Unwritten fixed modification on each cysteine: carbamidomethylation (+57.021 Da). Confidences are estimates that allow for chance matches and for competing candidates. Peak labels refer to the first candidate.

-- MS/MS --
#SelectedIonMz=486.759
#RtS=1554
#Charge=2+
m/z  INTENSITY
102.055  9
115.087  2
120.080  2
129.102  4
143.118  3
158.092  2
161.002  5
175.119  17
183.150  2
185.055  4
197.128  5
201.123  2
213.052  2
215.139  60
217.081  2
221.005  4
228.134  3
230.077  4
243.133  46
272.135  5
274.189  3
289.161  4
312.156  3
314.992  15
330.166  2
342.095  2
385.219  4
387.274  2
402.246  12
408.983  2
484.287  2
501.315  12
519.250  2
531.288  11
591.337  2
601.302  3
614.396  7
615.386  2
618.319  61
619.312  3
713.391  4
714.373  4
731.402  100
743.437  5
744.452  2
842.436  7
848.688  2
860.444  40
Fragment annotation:
| m/z | ion |
|---|---|
| 175.119 | y1 +R |
| 274.189 | y2 +V |
| 387.274 | y3 +I |
| 501.315 | y4 +N |
| 614.396 | y5 +L |
| 743.437 | y6 +E |
| 230.077 | b2 +DN |
| 158.092 | y1-NH3 |
| 484.287 | y4-NH3 |
| 213.052 | b2-NH3 |
| 342.095 | b3-NH3 |
| 102.055 | E immonium |
Top candidate: DNELNIVR [90%]
PTMs: none | Molecular formula: C40H69N13O15 | Share of listed intensity explained: 13% | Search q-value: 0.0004 | Precursor neutral mass: 971.503 Da

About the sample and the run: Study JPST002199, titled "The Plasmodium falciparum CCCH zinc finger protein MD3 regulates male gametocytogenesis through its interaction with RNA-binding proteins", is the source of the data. Experimental condition: organism: Plasmodium falciparum. Digestion of the proteins employed trypsin. Ion dissociation was performed by HCD.